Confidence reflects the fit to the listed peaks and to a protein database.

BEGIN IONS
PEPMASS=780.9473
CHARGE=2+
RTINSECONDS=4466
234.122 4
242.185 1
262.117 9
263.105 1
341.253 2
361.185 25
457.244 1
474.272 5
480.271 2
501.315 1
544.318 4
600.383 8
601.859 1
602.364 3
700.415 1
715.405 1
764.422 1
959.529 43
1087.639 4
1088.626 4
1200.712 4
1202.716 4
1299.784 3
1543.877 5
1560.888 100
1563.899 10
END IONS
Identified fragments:
- y4, 501.32
- y5, 600.38
- y6, 715.41
- y8, 959.53
- y8++, 480.27
- y9, 1087.64
- y9++, 544.32
- y10, 1200.71
- y11, 1299.78
- b2, 262.12
- b3, 361.19
- b4, 474.27
- b5, 602.36
- b4-NH3, 457.24
- a2, 234.12
- precursor, 1560.89
- LK internal, 242.19
- FD internal, 263.11
- VLK internal, 341.25
Best candidate: NFVLKPFDVINVR [99%]
Molecular formula: C74H117N19O18; Precursor mass error: -1.5 ppm; Share of listed intensity explained: 89%; Bond coverage: 7 of 12; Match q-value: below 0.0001; Residues whose order the peaks leave open: N1-F2, P6-F7, I10-R13

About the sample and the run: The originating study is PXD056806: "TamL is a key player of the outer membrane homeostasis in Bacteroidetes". This one is from Flavobacterium johnsoniae. Protease: trypsin. The measurements were made on timsTOF Pro.